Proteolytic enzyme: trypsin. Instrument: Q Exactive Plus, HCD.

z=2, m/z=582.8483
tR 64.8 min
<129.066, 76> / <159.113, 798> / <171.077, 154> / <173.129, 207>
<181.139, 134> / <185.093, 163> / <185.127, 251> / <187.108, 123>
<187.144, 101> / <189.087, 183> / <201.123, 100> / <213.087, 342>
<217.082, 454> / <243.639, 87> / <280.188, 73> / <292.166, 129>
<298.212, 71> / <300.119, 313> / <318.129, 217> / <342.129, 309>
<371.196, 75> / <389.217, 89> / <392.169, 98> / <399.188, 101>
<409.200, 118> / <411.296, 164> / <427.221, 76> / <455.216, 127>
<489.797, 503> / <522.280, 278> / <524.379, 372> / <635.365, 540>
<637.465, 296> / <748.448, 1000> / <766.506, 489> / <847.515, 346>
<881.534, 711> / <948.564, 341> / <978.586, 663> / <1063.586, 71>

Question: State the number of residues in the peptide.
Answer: Residues: 10.

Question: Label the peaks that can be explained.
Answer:
  185.127 y(1) +R(+10)
  298.212 y(2) +L
  411.296 y(3) +L
  524.379 y(4) +I
  637.465 y(5) +I
  766.506 y(6) +E
  881.534 y(7) +D
  978.586 y(8) +P
  489.797 y(8)++
  187.108 b(2) +SV
  399.188 b(4) +PD
  159.113 a(2)
  185.093 PD-CO internal
  213.087 PD internal
  342.129 PDE internal
  455.216 PDEI internal

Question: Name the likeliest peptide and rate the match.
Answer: SVPDEIILLR(+10)
ID confidence: high